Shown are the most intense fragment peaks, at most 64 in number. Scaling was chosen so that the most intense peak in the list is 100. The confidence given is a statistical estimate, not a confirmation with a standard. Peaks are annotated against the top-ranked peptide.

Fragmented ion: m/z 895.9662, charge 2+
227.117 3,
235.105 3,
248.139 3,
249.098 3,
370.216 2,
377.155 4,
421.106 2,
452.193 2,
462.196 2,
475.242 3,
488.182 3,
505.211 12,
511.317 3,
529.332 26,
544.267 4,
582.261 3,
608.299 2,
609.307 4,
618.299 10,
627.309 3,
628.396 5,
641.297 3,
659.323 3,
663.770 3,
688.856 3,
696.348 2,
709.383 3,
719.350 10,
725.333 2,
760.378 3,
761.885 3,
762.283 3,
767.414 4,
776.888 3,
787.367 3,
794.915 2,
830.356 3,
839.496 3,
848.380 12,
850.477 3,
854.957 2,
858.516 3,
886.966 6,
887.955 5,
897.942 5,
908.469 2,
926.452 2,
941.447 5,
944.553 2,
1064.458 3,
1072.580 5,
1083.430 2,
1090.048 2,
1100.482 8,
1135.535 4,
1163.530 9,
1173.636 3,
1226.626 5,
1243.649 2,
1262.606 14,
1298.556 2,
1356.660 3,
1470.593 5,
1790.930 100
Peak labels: 529.332 (y5), 628.396 (y6 +V), 1072.580 (y10), 1173.636 (y11 +T), 377.155 (b3 +(pyro)-QQH), 505.211 (b4 +Q), 618.299 (b5 +L), 719.350 (b6 +T), 848.380 (b7 +E), 1064.458 (b9 +SE), 1163.530 (b10 +V), 582.261 (b10(2+)), 1262.606 (b11 +V), 511.317 (y5-H2O), 839.496 (y8-NH3), 767.414 (y14-H2O(2+)), 488.182 (b4-NH3), 1135.535 (a10), 886.966 (prec-H2O(2+)), 1790.930 (prec)
Candidate: (pyro)-QQHQLTESEVVPATLK
Confidence: almost certain, 99%
Elemental formula: C78H127N21O27 | Theoretical neutral mass: 1789.9210 Da | Intensity explained: 64% | Bond coverage: 8 of 15 | Protein's organism: Mus musculus

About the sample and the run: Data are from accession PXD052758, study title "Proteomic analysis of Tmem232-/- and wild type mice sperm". Sample origin: Mus musculus. Recorded for this sample: material: sperm from caudal epididymis; time: 8 weeks old; multiplexed genotypes: Tmem232 knockout and wild type. Proteins were digested with trypsin. The instrument was timsTOF Pro. These are deconvoluted peaks, so an ion of higher charge, the precursor included, can appear at its 1+ m/z.